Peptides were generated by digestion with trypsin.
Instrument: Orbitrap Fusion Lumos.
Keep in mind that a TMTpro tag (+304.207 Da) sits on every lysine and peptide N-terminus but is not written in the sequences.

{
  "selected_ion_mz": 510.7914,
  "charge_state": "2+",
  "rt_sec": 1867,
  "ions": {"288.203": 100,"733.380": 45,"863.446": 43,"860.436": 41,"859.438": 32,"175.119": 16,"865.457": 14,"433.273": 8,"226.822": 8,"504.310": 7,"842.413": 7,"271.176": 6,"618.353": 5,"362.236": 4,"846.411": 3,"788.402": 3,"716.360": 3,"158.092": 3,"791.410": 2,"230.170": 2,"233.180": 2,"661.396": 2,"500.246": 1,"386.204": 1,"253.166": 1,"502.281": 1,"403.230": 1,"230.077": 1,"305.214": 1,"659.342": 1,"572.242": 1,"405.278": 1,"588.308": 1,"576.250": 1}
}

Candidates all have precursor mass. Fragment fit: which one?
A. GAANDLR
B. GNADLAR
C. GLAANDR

A (GAANDLR). How many b and y ions does each candidate match? 10 for A, 3 for B and 3 for C.

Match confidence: 99%
Fragment annotation: [(175.119, "y_1"), (288.203, "y_2"), (403.230, "y_3"), (588.308, "y_5"), (659.342, "y_6"), (362.236, "b_1"), (433.273, "b_2"), (504.310, "b_3"), (618.353, "b_4"), (733.380, "b_5"), (158.092, "y_1-NH3"), (271.176, "y_2-NH3"), (386.204, "y_3-NH3"), (500.246, "y_4-NH3"), (405.278, "a_2"), (502.281, "precursor-NH3(2+)"), (230.077, "ND internal"), (305.214, "intact tag")]